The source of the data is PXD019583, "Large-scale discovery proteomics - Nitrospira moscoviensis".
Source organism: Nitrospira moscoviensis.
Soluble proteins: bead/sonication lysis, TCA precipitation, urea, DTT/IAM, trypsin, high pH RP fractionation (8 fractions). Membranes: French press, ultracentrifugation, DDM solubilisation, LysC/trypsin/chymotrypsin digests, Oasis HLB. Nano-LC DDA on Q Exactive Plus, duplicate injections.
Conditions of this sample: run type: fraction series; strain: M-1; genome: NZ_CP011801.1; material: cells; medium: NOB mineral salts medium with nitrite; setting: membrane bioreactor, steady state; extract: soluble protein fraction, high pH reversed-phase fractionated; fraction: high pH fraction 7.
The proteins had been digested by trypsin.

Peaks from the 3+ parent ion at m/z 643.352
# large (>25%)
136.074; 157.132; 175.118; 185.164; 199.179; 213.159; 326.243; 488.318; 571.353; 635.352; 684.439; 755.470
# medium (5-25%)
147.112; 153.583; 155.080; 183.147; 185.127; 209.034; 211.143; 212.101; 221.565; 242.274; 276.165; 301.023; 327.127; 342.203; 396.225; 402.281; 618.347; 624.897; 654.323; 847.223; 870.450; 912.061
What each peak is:
175.118  y1 +R
276.165  y2 +T
488.318  y4 +VL
635.352  y5 +M[Oxidation]
213.159  b2 +VL
326.243  b3 +I
571.353  y5-CH4SO
684.439  y6-CH4SO
755.470  y7-CH4SO
185.164  a2
327.127  int(DPN)
342.203  int(IID)
First choice: VLIIDPNQTDALM[Oxidation]VLTR
Assignment confidence: 0.90
Mods: oxidation on M13; Molecular formula: C84H146N22O27S; Share of listed intensity explained: 52%; Source protein: Uncharacterized protein (NITMOv2_4591, A0A0K2GJ39); Taxon: Nitrospira moscoviensis; Stretches of unproven order: V1-L2, I4-L12, V14-L15